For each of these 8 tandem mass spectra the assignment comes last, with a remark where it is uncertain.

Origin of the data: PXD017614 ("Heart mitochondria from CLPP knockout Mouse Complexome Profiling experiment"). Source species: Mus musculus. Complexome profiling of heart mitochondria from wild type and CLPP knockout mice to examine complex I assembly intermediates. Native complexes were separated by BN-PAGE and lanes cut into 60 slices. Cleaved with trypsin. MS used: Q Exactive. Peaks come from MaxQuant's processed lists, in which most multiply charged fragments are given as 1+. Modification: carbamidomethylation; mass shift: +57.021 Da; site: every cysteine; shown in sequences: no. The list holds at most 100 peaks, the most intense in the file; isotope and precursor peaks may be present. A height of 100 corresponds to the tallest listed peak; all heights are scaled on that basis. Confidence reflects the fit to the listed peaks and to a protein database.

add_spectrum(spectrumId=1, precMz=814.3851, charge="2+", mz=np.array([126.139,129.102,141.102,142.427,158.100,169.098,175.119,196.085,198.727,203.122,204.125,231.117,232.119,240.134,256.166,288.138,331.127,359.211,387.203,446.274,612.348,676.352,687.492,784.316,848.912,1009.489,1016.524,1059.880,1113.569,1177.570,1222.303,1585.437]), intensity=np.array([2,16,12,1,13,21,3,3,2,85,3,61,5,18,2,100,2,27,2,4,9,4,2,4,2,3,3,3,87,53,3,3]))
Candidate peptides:
  MVGVPAAFDM[+15.9949]M[+15.9949]LTGR [0.90]
Elemental formula: C69H114N18O21S3
Intensity explained: 71%
Measured neutral mass: 1626.756 Da
Interpreted peaks:
175.119 → y1+
446.274 → y4+
231.117 → b2+
288.138 → b3+
387.203 → b4+
1177.570 → y11-CH4SO+
203.122 → a2+
359.211 → a4+
141.102 → internal PA-CO
169.098 → internal PA
240.134 → internal PAA
256.166 → internal VGV
204.125 → a2+ iso1
232.119 → b2+ iso1

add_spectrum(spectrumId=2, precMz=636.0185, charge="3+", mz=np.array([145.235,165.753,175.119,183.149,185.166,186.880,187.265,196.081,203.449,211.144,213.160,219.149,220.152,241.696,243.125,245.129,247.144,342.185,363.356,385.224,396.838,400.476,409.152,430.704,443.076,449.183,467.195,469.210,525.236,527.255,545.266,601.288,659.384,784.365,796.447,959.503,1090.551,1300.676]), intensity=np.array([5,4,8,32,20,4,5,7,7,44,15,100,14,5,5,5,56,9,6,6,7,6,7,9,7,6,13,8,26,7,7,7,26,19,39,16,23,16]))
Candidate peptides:
  FVLVFPLMYHSLNGIR [0.90]
Elemental formula: C92H140N22O20S
Intensity explained: 70%
Measured neutral mass: 1905.034 Da
Interpreted peaks:
175.119 → y1+
659.384 → y6+
796.447 → y7+
959.503 → y8+
1090.551 → y9+
1300.676 → y11+
247.144 → b2+
219.149 → a2+
183.149 → internal PL-CO
185.166 → internal VL-CO
211.144 → internal PL
213.160 → internal VL
245.129 → internal FP
342.185 → internal PLM
220.152 → a2+ iso1

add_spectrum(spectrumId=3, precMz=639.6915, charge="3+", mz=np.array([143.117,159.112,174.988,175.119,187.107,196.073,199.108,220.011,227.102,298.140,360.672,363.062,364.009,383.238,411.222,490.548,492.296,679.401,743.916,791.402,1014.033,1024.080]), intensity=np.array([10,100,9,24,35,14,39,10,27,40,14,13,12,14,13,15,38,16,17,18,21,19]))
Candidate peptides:
  SVFPEAIIIRPSDIFGR [0.90]
Elemental formula: C89H141N23O24
Intensity explained: 71%
Measured neutral mass: 1916.053 Da
Interpreted peaks:
175.119 → y1+
492.296 → y4+
791.402 → y7+
679.401 → y12++
743.916 → y13++
187.107 → b2+
159.112 → a2+
199.108 → internal PE-CO
227.102 → internal PE
298.140 → internal PEA
411.222 → internal PEAI

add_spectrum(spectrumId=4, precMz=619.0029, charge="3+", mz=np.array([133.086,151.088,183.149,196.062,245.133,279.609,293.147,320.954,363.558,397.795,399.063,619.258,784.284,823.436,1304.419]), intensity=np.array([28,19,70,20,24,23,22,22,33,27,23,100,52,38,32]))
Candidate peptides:
  MLLM[+15.9949]MGLLLPLTYAMK [0.30]
  MLLMM[+15.9949]GLLLPLTYAMK [0.25]
Too few site-determining ions to place the modification firmly.
Measured neutral mass: 1853.987 Da
Interpreted peaks (best match):
823.436 → y7+
245.133 → b2+

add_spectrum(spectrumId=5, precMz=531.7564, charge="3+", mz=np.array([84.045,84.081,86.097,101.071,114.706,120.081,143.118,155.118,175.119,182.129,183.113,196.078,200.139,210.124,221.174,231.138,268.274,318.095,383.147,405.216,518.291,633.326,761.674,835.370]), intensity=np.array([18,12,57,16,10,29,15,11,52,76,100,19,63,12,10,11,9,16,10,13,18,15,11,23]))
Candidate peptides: not identified
Measured neutral mass: 1592.247 Da

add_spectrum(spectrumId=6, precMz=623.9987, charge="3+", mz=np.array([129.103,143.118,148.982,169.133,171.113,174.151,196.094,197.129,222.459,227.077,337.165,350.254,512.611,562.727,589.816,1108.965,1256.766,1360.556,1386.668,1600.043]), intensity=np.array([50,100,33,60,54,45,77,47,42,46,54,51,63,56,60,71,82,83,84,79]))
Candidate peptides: unidentified
Measured neutral mass: 1868.974 Da

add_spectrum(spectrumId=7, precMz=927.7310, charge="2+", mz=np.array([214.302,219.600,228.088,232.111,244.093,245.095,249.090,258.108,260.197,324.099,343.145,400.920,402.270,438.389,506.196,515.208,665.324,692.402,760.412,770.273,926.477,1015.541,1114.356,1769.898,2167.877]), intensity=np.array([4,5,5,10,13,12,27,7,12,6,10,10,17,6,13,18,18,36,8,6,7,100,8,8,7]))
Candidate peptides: no peptide assigned
Measured neutral mass: 1853.447 Da

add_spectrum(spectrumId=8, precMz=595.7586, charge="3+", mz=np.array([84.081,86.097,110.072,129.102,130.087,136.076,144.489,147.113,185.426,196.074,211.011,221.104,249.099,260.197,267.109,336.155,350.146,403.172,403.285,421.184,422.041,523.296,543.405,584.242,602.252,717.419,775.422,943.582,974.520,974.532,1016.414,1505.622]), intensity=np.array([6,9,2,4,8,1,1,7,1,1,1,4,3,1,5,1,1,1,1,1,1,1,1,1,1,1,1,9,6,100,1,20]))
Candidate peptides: unidentified
Measured neutral mass: 1784.254 Da